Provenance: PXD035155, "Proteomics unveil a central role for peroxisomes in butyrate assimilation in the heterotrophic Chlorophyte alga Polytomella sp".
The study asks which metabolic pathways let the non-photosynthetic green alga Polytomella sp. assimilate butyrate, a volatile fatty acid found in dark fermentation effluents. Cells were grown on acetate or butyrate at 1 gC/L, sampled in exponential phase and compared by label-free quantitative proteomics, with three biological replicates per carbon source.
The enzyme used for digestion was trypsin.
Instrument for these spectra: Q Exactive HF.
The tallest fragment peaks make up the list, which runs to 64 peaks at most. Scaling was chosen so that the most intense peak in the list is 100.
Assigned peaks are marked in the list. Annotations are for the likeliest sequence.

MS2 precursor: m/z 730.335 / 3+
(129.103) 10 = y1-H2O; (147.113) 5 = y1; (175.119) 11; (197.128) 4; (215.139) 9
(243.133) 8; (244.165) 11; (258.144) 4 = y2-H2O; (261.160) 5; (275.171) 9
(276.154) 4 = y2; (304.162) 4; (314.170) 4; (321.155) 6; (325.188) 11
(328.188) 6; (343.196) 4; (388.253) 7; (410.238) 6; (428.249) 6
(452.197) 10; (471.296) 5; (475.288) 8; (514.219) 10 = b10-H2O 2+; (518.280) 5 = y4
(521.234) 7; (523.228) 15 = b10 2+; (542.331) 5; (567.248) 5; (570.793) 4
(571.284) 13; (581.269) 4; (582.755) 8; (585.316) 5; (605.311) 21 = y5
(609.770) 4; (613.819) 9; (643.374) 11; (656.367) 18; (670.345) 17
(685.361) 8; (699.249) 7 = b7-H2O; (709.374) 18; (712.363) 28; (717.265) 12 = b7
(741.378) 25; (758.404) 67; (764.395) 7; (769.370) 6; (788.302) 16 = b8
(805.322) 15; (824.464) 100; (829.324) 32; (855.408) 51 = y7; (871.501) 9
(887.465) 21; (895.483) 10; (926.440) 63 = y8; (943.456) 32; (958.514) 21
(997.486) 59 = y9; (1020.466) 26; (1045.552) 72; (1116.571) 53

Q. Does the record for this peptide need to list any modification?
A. No, there is none to report.

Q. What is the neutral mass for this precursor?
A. 2187.983 Da; that is (m/z − 1.00728) times 3.

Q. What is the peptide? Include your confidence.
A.
1) GGEDDKDAKEFAASYSEIEK [99%]

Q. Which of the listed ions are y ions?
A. y1, y2, y4, y5, y7, y8 and y9.

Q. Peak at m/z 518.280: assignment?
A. The ion at m/z 518.280 is y4, corresponding to the last 4 residues (EIEK), charge 1+.

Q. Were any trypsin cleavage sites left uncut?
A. Yes, 2: after K6 and K9.